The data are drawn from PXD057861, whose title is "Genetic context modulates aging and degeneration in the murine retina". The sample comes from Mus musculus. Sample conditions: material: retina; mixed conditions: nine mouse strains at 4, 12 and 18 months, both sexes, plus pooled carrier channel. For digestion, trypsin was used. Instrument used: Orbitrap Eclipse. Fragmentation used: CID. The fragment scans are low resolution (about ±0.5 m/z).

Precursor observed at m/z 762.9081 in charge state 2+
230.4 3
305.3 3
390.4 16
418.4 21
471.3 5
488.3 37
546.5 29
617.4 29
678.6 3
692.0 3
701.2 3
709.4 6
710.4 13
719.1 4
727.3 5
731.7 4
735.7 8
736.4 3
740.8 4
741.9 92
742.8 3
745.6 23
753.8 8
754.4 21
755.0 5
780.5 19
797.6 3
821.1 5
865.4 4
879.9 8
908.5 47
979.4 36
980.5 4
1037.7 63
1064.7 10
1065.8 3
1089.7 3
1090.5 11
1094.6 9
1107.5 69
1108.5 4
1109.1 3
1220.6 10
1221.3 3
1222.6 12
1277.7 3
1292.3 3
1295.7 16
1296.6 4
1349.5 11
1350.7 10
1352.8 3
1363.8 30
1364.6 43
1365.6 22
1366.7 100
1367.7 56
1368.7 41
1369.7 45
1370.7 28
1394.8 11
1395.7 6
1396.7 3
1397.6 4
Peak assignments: 488.3 = y4; 745.6 = y6 +QE; 908.5 = y7 +Y; 979.4 = y8 +A; 1107.5 = y9 +Q; 418.4 = b1 +(tmtpro)-L; 546.5 = b2 +Q; 780.5 = b4 +AY; 1037.7 = b6 +QE; 1094.6 = b7 +G; 1222.6 = b8 +Q; 1350.7 = b9 +Q; 471.3 = y4-17; 1089.7 = y9-18; 1090.5 = y9-17; 390.4 = a1; 617.4 = y5 or b3; 980.5 = y8 iso1; 1108.5 = y9 iso1
First choice: (tmtpro)-LQAYQEGQQR
Assignment confidence: 99%
Chemical formula: C59[13C]7H106N18[15N]2O21; Mass error: -0.0 ppm; Intensity explained: 40%; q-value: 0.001